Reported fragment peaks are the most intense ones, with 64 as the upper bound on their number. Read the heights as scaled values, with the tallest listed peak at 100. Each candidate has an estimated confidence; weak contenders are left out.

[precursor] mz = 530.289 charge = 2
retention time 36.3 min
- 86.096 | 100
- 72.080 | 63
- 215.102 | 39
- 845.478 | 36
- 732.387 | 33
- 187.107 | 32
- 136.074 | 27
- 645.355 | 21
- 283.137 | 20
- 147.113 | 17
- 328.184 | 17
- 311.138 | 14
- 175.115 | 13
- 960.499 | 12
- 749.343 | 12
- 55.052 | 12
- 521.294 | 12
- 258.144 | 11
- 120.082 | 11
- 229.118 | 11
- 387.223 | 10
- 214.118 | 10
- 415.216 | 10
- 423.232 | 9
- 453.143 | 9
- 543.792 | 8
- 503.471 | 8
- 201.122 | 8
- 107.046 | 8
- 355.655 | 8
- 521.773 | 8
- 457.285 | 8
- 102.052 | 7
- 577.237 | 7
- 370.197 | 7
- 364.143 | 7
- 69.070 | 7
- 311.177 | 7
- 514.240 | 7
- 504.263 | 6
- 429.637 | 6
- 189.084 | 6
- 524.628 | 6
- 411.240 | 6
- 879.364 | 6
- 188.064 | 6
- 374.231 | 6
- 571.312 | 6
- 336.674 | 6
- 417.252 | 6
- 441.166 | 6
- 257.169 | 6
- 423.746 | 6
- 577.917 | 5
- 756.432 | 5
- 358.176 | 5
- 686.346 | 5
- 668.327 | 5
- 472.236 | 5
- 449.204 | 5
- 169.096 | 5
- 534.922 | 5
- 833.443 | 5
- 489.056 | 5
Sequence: VDISGVNVEK, confident
Chemical formula: C45H78N12O17; Calculated monoisotopic mass: 1058.5608 Da; Matched intensity: 58%; Cleavages seen: 7 of 9; Observed mass: 1058.563 Da; Residues the ladder does not order: N7-E9
Labelled peaks: 86.096 (Imm-L/I), 72.080 (Imm-V), 215.102 (b2), 845.478 (y8), 732.387 (y7), 187.107 (a2), 645.355 (y6), 147.113 (y1), 328.184 (b3), 960.499 (y9), 258.144 (y2-H2O), 229.118 (int. DI), 387.223 (a4), 214.118 (int. VN), 415.216 (b4), 423.232 (y8++), 201.122 (int. IS), 521.773 (precursor-NH3++), 571.312 (b6), 668.327 (b7-NH3), 472.236 (b5)

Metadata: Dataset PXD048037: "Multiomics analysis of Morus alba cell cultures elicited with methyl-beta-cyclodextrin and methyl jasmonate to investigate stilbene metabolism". Sample organism: Morus alba. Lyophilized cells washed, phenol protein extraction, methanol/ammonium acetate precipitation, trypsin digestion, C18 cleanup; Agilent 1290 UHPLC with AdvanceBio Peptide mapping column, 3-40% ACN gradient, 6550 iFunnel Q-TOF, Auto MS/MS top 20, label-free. Digestion enzyme: trypsin. The mass spectrometer used was 6550 iFunnel Q-TOF LC/MS, with CID as the fragmentation method.